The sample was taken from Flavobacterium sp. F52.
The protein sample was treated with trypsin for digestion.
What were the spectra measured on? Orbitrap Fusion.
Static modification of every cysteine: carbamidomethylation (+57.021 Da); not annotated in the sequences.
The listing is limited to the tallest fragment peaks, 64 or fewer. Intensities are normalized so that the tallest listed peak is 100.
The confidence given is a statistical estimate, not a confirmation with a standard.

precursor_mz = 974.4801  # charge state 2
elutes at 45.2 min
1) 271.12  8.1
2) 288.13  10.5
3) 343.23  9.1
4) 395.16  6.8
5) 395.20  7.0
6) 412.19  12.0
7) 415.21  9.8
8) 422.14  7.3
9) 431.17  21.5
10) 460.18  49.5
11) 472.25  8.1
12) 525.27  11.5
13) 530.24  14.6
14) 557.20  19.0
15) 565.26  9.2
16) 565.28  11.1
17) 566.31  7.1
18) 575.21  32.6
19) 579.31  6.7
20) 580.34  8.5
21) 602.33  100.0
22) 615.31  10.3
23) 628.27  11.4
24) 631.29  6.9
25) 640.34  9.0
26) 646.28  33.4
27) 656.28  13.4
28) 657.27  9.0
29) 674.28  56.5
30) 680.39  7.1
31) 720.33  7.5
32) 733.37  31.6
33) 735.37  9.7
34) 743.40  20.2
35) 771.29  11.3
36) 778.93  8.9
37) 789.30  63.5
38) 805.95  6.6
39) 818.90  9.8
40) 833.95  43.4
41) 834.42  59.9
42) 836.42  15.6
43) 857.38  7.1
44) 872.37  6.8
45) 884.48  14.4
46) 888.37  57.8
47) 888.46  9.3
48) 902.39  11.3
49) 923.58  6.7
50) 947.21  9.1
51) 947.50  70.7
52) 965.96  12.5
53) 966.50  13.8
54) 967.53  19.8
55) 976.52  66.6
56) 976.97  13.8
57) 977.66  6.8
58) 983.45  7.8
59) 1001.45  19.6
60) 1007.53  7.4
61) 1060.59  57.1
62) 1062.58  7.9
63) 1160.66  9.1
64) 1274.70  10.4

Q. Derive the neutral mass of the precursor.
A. 1946.946 Da, from (m/z − 1.00728) × 2.

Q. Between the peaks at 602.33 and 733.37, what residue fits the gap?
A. Spacing 131.04 -> methionine (M), residue mass 131.04.

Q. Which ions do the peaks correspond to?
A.
int WT	288.13
b4	460.18
b5-18	557.20
b5	575.21
y6	602.33
a6	646.28
b6	674.28
y7	733.37
b7-18	771.29
b7	789.30
y8	834.42
b8	888.37
y16^2	888.46
y9	947.50
parent-17^2	965.96
b9-18	983.45
b9	1001.45
y10	1060.59
y12	1274.70

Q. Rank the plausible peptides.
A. DGWTDVDVIITMPAVMGK (0.99)

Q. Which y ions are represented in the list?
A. y6, y7, y8, y9, y10, y12 and y16.

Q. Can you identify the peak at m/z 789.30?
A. m/z 789.30 is b7: the first 7 residues (DGWTDVD), charge 1+.

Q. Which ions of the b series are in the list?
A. b4, b5, b6, b7, b8 and b9.

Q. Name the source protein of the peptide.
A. Large ribosomal subunit protein uL1 (rplA, A0AA94JPZ2, Flavobacterium columnare), residues 106 to 123; the same sequence is also encoded elsewhere (other genes: 1).